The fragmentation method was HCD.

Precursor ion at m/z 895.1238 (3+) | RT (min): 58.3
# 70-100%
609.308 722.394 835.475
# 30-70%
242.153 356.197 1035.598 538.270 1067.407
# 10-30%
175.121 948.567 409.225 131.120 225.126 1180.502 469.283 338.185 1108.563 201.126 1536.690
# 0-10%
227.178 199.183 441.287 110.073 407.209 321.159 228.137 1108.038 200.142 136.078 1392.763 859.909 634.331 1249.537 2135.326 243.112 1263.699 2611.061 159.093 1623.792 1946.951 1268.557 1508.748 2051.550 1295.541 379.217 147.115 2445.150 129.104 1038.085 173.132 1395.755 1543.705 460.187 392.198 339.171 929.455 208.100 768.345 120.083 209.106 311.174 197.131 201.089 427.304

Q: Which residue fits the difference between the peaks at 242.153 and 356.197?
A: Difference 114.044, in line with asparagine (N) (residue mass 114.043).

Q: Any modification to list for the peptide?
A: None.

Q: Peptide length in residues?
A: 23 residues.

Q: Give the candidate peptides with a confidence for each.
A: LQNLPTAHWDDEDISLLLAEAYR, very high, 99%

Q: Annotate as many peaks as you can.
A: 110.073 = immonium H, 136.078 = immonium Y, 159.093 = immonium W, 173.132 = internal-IS-CO, 175.121 = y1, 199.183 = internal-LL-CO, 200.142 = internal-NL-CO, 201.089 = internal-AE, 201.126 = internal-IS, 209.106 = internal-AH, 225.126 = b2-NH3, 227.178 = internal-LL, 228.137 = internal-NL, 242.153 = b2, 243.112 = internal-QN, 321.159 = y2-NH3, 338.185 = y2, 339.171 = b3-NH3, 356.197 = b3, 392.198 = y3-NH3, 407.209 = internal-PTAH, 409.225 = y3, 441.287 = a4, 469.283 = b4, 538.270 = y4, 609.308 = y5, 722.394 = y6, 768.345 = b13++, 835.475 = y7, 948.567 = y8, 1035.598 = y9, 1263.699 = y11, 1392.763 = y12

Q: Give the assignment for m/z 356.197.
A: Assignment for m/z 356.197: b3, i.e. the first 3 residues (LQN), charge 1+.

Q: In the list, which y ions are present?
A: y1, y2, y3, y4, y5, y6, y7, y8, y9, y11 and y12.